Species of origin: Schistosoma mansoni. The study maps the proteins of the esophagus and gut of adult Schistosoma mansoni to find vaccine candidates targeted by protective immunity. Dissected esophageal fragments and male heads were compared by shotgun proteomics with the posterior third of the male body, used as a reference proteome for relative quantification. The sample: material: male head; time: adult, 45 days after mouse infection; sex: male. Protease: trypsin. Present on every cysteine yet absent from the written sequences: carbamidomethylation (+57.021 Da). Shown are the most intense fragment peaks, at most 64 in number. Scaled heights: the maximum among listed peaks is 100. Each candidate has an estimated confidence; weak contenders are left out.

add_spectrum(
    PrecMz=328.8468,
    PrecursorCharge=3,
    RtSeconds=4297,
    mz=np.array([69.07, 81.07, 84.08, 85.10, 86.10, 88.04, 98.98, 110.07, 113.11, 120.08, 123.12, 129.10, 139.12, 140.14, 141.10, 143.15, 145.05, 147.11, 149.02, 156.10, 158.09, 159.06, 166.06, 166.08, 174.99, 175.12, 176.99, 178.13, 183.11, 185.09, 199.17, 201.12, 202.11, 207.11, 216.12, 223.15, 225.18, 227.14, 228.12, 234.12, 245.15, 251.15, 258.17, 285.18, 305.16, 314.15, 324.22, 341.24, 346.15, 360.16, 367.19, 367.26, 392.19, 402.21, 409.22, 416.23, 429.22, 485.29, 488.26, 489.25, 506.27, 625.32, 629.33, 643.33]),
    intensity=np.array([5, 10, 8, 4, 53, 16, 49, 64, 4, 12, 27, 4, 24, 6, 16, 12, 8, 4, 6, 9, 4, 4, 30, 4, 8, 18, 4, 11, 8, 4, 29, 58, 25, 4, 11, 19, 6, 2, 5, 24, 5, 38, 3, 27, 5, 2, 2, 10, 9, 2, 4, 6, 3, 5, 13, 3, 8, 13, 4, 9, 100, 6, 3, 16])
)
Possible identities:
- DLLHPSFR	99%
Chemical formula: C45H69N13O12 | Monoisotopic mass: 983.5189 Da | Precursor error: -0.3 ppm | Share of listed intensity explained: 48% | Bond coverage: 4 of 7 | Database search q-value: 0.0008 | Source protein: Putative 40s ribosomal protein S27 (G4VN01) | Position in protein: 6-13 | Taxon: Schistosoma mansoni | Neutral mass: 983.519 Da
Explained peaks: immonium L/I = 86.10 | a1 = 88.04 | immonium H = 110.07 | immonium F = 120.08 | y1-NH3 = 158.09 | y1 = 175.12 | internal-PS = 185.09 | a2 = 201.12 | internal-LH-CO = 223.15 | internal-LH = 251.15 | y2-NH3 = 305.16 | y3-NH3 = 392.19 | y3 = 409.22 | y4-H2O = 488.26 | y4-NH3 = 489.25 | y4 = 506.27 | y5-H2O = 625.32 | y5 = 643.33